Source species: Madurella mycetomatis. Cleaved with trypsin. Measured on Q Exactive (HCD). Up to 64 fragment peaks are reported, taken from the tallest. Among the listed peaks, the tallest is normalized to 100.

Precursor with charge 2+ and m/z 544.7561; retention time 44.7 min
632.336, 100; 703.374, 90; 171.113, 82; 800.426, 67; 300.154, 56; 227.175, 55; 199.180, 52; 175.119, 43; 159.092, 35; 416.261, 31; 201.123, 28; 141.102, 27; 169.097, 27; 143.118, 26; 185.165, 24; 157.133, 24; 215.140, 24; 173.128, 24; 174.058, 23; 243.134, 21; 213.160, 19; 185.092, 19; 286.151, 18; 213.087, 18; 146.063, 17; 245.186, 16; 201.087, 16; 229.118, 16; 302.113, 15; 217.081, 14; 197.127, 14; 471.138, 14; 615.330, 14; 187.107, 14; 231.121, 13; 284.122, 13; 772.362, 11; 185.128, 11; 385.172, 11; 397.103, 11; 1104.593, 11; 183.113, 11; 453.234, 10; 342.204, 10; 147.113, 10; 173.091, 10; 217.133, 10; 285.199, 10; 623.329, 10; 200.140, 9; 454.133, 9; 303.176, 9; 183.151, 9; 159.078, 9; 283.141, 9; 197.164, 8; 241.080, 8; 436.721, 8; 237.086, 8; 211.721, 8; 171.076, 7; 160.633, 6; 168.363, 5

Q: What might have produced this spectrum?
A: [+42.0106]-MDPASEIQR [0.99]

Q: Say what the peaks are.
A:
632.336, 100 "y5"; 703.374, 90 "y6"; 171.113, 82 "none"; 800.426, 67 "y7"; 300.154, 56 "none"; 227.175, 55 "none"; 199.180, 52 "none"; 175.119, 43 "y1"; 159.092, 35 "none"; 416.261, 31 "y3"; 201.123, 28 "none"; 141.102, 27 "none"; 169.097, 27 "none"; 143.118, 26 "none"; 185.165, 24 "none"; 157.133, 24 "none"; 215.140, 24 "none"; 173.128, 24 "none"; 174.058, 23 "b1"; 243.134, 21 "none"; 213.160, 19 "none"; 185.092, 19 "none"; 286.151, 18 "y2-NH3"; 213.087, 18 "none"; 146.063, 17 "a1"; 245.186, 16 "none"; 201.087, 16 "none"; 229.118, 16 "none"; 302.113, 15 "none"; 217.081, 14 "none"; 197.127, 14 "none"; 471.138, 14 "none"; 615.330, 14 "none"; 187.107, 14 "none"; 231.121, 13 "none"; 284.122, 13 "internal-DPA"; 772.362, 11 "none"; 185.128, 11 "none"; 385.172, 11 "internal-PASE"; 397.103, 11 "none"; 1104.593, 11 "none"; 183.113, 11 "none"; 453.234, 10 "none"; 342.204, 10 "none"; 147.113, 10 "none"; 173.091, 10 "none"; 217.133, 10 "none"; 285.199, 10 "none"; 623.329, 10 "none"; 200.140, 9 "none"; 454.133, 9 "none"; 303.176, 9 "y2"; 183.151, 9 "none"; 159.078, 9 "none"; 283.141, 9 "none"; 197.164, 8 "none"; 241.080, 8 "none"; 436.721, 8 "none"; 237.086, 8 "none"; 211.721, 8 "none"; 171.076, 7 "none"; 160.633, 6 "none"; 168.363, 5 "none"